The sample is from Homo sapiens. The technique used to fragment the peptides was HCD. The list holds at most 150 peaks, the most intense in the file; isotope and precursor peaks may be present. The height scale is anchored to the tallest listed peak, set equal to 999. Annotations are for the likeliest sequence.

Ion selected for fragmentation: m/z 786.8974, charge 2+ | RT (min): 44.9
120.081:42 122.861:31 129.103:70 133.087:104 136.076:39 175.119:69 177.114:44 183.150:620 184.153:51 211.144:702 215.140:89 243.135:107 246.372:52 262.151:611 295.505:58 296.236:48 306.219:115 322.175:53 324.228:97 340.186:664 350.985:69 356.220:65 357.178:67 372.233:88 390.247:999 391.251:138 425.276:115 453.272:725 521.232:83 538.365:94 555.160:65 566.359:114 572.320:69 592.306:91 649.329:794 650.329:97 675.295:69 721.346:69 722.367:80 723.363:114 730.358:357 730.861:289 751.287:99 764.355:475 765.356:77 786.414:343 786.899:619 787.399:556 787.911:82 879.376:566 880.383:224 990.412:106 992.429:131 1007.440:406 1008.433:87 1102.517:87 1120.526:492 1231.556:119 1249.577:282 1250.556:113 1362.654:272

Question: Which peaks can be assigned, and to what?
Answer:
- y(3) +SRK, 390.247
- y(5) +SD, 592.306
- y(6) +G, 649.329
- y(7) +D, 764.355
- y(8) +D, 879.376
- y(9) +Q, 1007.440
- y(10) +L, 1120.526
- y(11) +E, 1249.577
- y(12) +L, 1362.654
- y(13)²⁺ +P, 730.358
- b(2) +LP, 211.144
- b(3) +L, 324.228
- b(4) +E, 453.272
- b(5) +L, 566.359
- y(1)-H2O, 129.103
- y(3)-H2O, 372.233
- y(9)-NH3, 990.412
- y(10)-H2O, 1102.517
- y(11)-H2O, 1231.556
- y(13)-H2O²⁺, 721.346
- b(3)-H2O, 306.219
- a(2), 183.150
- a(3), 296.236
- a(4), 425.276
- a(5), 538.365
- prec²⁺, 786.899
- internal LE-CO, 215.140
- internal LE, 243.135
- internal PLE-H2O, 322.175
- internal PLE, 340.186
- internal LEL, 356.220
- internal LQD, 357.178
- a(2) 13C, 184.153
- y(3) 13C, 391.251
- y(6) 13C, 650.329
- y(13)²⁺ 13C, 730.861
- y(7) 13C, 765.356
- prec²⁺ 13C, 787.399
- y(8) 13C, 880.383

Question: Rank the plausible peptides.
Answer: LPLELQDDGSDSRK [99%]